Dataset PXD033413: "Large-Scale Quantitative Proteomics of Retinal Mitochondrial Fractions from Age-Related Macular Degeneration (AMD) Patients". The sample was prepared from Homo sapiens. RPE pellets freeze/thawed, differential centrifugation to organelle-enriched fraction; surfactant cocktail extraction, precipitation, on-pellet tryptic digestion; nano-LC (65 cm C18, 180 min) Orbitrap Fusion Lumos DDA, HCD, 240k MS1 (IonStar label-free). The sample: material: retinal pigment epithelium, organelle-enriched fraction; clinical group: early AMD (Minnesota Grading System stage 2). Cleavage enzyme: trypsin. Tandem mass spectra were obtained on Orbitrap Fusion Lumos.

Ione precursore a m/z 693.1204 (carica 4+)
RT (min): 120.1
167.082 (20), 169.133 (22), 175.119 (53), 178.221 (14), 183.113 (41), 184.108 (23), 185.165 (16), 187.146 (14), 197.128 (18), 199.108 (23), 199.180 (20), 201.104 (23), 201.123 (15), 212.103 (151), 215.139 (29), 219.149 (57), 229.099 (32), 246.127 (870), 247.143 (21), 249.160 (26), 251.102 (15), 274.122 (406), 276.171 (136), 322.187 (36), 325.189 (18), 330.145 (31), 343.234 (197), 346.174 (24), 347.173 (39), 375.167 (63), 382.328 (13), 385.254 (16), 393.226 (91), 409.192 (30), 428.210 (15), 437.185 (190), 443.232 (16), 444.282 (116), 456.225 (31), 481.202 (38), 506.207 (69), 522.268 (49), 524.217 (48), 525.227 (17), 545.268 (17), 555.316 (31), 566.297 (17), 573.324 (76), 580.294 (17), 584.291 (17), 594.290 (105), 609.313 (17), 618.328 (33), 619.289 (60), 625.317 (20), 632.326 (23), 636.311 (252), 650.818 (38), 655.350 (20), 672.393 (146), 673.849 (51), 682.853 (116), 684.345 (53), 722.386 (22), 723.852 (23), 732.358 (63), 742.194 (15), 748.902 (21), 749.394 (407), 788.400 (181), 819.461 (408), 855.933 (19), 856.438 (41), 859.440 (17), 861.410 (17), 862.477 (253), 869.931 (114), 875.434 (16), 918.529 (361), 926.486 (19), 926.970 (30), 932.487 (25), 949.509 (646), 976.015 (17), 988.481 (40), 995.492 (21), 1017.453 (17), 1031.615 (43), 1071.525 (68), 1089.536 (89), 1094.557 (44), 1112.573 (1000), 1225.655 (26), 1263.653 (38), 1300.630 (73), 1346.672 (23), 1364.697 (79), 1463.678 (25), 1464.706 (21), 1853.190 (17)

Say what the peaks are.
276.171 [b2] | 343.234 [y3] | 375.167 [int(PNY)] | 443.232 [b4-NH3] | 444.282 [y4] | 555.316 [y5-H2O] | 573.324 [y5] | 580.294 [b15³⁺] | 632.326 [b11²⁺] | 672.393 [y6] | 673.849 [b12-H2O²⁺] | 682.853 [b12²⁺] | 722.386 [b6] | 788.400 [b14²⁺] | 819.461 [y7] | 859.440 [b7] | 869.931 [b15²⁺] | 918.529 [y8] | 976.015 [b17²⁺] | 1031.615 [y9] | 1263.653 [b11] | 1364.697 [b12]

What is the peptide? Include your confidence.
FKPSYVHSFGLTPNYIVFVETPVK [0.99]
Likely interfering peptide: C[+57.0215]LYSLINEAFR (2+), giving 175.119 [y1] | 274.122 [b2] | 322.187 [y2] | 393.226 [y3] | 437.185 [b3] | 522.268 [y4] | 524.217 [b4] | 636.311 [y5] | 749.394 [y6] | 862.477 [y7] | 949.509 [y8] | 1112.573 [y9] | 1225.655 [y10]